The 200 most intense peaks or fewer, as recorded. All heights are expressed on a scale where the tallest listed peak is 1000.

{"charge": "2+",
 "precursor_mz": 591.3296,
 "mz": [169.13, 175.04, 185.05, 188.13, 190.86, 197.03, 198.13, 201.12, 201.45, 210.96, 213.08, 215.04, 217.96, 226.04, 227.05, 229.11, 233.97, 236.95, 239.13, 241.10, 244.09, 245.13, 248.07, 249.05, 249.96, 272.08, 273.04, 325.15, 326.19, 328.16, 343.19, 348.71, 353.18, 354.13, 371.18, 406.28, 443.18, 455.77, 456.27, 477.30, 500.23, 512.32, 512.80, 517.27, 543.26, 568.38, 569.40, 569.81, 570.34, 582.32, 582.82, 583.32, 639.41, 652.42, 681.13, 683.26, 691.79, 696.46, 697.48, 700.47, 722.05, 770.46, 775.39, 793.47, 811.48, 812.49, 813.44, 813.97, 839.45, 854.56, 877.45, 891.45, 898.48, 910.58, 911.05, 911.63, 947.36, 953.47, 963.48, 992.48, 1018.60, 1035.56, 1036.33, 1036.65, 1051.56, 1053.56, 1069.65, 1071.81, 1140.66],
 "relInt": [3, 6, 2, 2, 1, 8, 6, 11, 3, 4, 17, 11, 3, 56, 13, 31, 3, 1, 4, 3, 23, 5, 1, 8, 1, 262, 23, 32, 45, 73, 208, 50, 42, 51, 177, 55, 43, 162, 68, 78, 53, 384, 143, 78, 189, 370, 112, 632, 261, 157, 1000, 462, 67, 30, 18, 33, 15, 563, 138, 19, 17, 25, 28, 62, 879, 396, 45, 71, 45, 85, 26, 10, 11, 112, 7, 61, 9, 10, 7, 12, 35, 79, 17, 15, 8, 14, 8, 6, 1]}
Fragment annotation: 568.38 y5, 639.41 y6 +A, 696.46 y7 +G, 348.71 y7^2, 811.48 y8 +D, 406.28 y8^2, 910.58 y9 +V, 455.77 y9^2, 512.32 y10^2 +L, 272.08 b2 +[Carbamyl]-DL, 371.18 b3 +V, 543.26 b5 +DG, 839.45 b8 +APK, 1035.56 b10 +PV, 229.11 y2-NH3, 325.15 y3-H2O, 326.19 y3-NH3, 793.47 y8-H2O, 353.18 b3-H2O, 1018.60 b10-NH3, 244.09 a2, 683.26 a7, 343.19 a3 or y3, 582.82 p-H2O^2, 569.40 y5 M+1, 697.48 y7 M+1, 812.49 y8 M+1
Best candidate: [Carbamyl]-DLVDGAPKPVK - favoured, 80%; something unlisted - outside chance, 20%
Measured neutral mass: 1180.645 Da

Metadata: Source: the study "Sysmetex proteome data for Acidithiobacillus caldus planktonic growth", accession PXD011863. Sample source (organism): Acidithiobacillus caldus. Recorded for this sample: material: planktonic cells. Proteolysis: trypsin. The experiment used LTQ Orbitrap Elite as its mass spectrometer. Low-resolution MS/MS; allow 0.5 m/z on fragment masses.